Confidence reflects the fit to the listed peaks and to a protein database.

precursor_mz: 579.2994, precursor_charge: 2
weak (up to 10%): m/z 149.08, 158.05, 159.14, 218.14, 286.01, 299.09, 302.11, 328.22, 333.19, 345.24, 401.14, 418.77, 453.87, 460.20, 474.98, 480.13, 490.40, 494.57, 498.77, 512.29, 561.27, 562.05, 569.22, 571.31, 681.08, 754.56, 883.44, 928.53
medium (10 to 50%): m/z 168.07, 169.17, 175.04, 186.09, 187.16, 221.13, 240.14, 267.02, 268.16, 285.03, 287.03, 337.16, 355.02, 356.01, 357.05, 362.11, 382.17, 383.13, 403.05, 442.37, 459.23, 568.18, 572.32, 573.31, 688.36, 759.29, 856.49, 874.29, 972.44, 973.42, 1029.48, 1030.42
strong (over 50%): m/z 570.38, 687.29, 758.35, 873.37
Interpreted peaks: none made
Likeliest peptide: unknown
Observed mass: 1156.584 Da

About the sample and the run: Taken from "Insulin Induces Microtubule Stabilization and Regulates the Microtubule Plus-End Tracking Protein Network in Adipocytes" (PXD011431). The study covers Rattus norvegicus and Mus musculus. The fragment scans are low resolution (about ±0.5 m/z).